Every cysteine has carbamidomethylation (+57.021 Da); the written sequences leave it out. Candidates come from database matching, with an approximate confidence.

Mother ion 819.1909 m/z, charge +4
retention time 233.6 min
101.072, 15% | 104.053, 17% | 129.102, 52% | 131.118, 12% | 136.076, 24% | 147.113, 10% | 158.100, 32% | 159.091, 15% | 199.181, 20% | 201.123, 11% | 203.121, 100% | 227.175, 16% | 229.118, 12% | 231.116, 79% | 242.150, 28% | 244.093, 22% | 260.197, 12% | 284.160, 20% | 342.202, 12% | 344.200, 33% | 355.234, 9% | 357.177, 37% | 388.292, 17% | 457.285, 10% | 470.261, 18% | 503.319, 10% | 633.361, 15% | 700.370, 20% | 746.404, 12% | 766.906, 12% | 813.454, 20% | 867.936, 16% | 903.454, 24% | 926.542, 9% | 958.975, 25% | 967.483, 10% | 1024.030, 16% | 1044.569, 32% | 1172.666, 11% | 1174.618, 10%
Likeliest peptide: MVILQDLLSTLIQASDSSWKGQLNEDKLK (firm)
Modified residues: none; Monoisotopic mass: 3272.7326 Da; From protein: TRAF3-interacting JNK-activating modulator (TRAF3IP3, Q9Y228); Measured neutral mass: 3272.734 Da; Order not shown by the fragments: M1-V2, Q5-D6, S9-L11, S15-D16, S17-W19, G21-L23, N24-E25
Identified fragments: 101.07 = Q immonium, 104.05 = M immonium, 129.10 = y1-H2O, 147.11 = y1, 159.09 = W immonium, 199.18 = int IL-CO, 201.12 = int LS, 203.12 = a2, 227.18 = int IL, 229.12 = int DL, 231.12 = b2, 242.15 = int LQ, 244.09 = int QD, 260.20 = y2, 342.20 = int DLL, 344.20 = b3, 355.23 = int ILQ, 357.18 = int LQD, 388.29 = y3, 457.29 = b4, 470.26 = int ILQD, 503.32 = y4, 700.37 = b6, 746.40 = y6, 766.91 = y13^2, 813.45 = b7, 867.94 = y15^2, 903.45 = y16^2, 926.54 = b8, 958.98 = y17-NH3^2, 967.48 = y17^2, 1024.03 = y18^2, 1044.57 = y9, 1172.67 = y10, 1174.62 = y21^2

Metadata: The analysed material came from Homo sapiens. Proteins were digested with trypsin. The fragments were produced by HCD.